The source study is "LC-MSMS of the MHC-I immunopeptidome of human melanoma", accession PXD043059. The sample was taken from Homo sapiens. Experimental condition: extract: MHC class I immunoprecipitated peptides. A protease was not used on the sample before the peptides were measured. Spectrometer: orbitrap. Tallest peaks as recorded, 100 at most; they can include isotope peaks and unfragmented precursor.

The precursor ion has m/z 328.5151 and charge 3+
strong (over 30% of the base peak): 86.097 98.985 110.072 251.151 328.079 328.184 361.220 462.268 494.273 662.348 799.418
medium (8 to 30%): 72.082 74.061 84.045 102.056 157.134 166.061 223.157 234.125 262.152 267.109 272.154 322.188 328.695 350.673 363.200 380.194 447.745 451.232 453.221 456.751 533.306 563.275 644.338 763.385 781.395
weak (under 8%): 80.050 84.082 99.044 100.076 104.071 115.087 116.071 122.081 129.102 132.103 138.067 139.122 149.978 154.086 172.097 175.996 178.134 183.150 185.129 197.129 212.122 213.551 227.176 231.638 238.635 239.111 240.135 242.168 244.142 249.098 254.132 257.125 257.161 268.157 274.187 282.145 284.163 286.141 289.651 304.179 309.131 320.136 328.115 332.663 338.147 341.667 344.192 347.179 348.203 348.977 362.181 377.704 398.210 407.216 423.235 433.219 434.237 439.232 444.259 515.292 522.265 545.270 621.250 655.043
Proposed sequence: ALHEATSRV
Assignment confidence: confident, 99%
Runners-up: none in contention
Modified residues: none
Error: +3.9 ppm
Matched intensity: 52%
Backbone bonds with an ion: 7 of 8
From protein: M-phase phosphoprotein 9 (MPHOSPH9, Q99550)
Residues: 653-661
Order taken from the database: R8-V9
Interpreted peaks:
ion	m/z
y6	662.348
y3	361.220
immonium H	110.072
int(LH)	251.151
immonium L/I	86.097
a5	494.273
y4	462.268
y5	533.306
y7-H2O	781.395
a2	157.134
immonium T	74.061
y6-H2O	644.338
b4	451.232
b3	322.188
int(HE)	267.109
int(LH-CO)	223.157
immonium E	102.056
y8 2+	456.751
int(LHE)	380.194
y8-H2O 2+	447.745
immonium V	72.082
immonium E-H2O	84.045
int(HE-H2O)	249.098
b5	522.265
y5-H2O	515.292
y1-H2O	100.076
y2-NH3	257.161
int(HEA-H2O)	320.136
y4-H2O	444.259
y2	274.187
y3-NH3	344.192
b3-H2O	304.179
b4-H2O	433.219
int(SR)	244.142
a4	423.235
b2	185.129
int(HEA)	338.147
y4 2+	231.638
int(LHE-H2O)	362.181